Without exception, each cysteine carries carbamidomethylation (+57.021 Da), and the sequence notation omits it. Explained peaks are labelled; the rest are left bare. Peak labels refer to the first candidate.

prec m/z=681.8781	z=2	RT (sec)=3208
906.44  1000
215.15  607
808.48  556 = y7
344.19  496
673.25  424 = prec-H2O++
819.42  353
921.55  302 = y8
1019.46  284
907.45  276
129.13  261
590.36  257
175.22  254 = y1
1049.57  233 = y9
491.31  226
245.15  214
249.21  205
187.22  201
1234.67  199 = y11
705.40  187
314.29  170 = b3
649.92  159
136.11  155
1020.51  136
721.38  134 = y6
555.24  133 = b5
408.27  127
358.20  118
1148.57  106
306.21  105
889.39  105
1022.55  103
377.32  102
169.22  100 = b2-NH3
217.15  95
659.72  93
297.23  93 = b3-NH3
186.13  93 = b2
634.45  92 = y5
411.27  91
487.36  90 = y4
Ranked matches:
- KGQQLSSFAQLR	0.99
Mods: none
Elemental formula: C59H99N19O18
Calculated mass: 1361.7415 Da
Error: +0.1 ppm
Explained intensity: 32%
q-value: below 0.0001
Order taken from the database: A9-L11

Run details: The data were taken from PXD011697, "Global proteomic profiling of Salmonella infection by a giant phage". Sample: Salmonella phage SPN3US. Experimental condition: material: cells; medium: M9CA medium with glucose. Proteolytic enzyme: trypsin. The experiment used Orbitrap Fusion Lumos as its mass spectrometer. MS2 resolution: low (0.5 m/z tolerance).